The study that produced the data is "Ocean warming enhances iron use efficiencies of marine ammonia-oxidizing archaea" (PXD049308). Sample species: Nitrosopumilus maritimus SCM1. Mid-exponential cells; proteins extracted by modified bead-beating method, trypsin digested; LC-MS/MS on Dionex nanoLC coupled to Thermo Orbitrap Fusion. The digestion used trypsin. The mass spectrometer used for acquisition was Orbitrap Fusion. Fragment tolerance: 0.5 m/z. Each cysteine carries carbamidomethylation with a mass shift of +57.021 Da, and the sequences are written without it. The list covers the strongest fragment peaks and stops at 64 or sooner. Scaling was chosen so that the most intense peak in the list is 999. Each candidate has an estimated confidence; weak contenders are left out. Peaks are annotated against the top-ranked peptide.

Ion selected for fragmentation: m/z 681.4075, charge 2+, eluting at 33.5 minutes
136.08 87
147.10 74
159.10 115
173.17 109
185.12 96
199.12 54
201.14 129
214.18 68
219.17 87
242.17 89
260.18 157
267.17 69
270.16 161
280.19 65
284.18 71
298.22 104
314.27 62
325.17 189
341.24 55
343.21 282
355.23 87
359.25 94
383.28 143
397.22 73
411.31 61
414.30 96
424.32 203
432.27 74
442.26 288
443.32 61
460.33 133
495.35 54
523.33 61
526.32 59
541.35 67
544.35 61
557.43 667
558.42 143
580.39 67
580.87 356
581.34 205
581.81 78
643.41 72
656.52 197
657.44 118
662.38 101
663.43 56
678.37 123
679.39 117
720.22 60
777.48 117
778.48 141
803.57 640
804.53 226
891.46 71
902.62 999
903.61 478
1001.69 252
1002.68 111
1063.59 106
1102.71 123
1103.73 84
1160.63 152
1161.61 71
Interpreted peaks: 147.10 y1, 159.10 b2, 242.17 b3-H2O, 260.18 b3 or y2, 341.24 y3-H2O, 343.21 b4-H2O, 359.25 y3, 432.27 a5, 442.26 b5-H2O, 460.33 b5 or y4, 541.35 b6-H2O, 557.43 y5, 558.42 y5 M+1, 656.52 y6, 777.48 a8, 803.57 y7, 804.53 y7 M+1, 902.62 y8, 903.61 y8 M+1, 1001.69 y9, 1002.68 y9 M+1, 1102.71 y10 or b11
Matches:
1) TGTTVVFVPTVIK, probability 99%
Modified residues: none | Elemental formula: C64H108N14O18 | Error: +2.8 ppm | Share of listed intensity explained: 56% | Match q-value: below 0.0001 | From protein: Radical SAM domain protein (Nmar_0115, A9A154) | Measured neutral mass: 1360.800 Da